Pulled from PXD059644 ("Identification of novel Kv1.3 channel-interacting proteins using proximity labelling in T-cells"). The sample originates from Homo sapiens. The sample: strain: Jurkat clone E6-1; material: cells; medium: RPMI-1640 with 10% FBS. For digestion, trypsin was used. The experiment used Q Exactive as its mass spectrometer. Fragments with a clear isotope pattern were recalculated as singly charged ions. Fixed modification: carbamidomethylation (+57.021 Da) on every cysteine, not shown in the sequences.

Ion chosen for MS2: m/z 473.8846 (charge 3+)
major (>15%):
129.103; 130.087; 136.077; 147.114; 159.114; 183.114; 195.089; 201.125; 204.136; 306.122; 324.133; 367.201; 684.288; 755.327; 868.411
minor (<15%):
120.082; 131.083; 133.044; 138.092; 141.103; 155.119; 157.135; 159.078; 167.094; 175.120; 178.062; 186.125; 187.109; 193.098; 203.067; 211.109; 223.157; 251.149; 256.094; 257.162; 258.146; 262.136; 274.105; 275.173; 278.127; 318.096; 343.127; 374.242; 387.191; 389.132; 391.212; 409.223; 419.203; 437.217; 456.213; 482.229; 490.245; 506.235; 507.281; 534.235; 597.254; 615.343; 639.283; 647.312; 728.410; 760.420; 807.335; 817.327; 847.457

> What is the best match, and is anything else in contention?
EVEGHLASDDYGK
Probability: 0.99

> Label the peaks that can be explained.
129.103 (y1-H2O); 130.087 (y1-NH3); 136.077 (imm. Y); 147.114 (y1); 186.125 (y2-H2O); 187.109 (y2-NH3); 201.125 (a2); 204.136 (y2); 211.109 (b2-H2O); 256.094 (int ASD-H2O); 274.105 (int ASD); 306.122 (int EGH-H2O); 318.096 (int SDD); 324.133 (int EGH); 367.201 (y3); 387.191 (int LASD); 389.132 (int ASDD); 409.223 (int HLAS); 437.217 (int EGHL); 482.229 (y4); 534.235 (b5-H2O); 597.254 (y5); 684.288 (y6); 755.327 (y7); 868.411 (y8)

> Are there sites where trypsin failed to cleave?
It has none.

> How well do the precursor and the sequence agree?
Referenced to the computed m/z of 473.8844, the error is +0.4 ppm.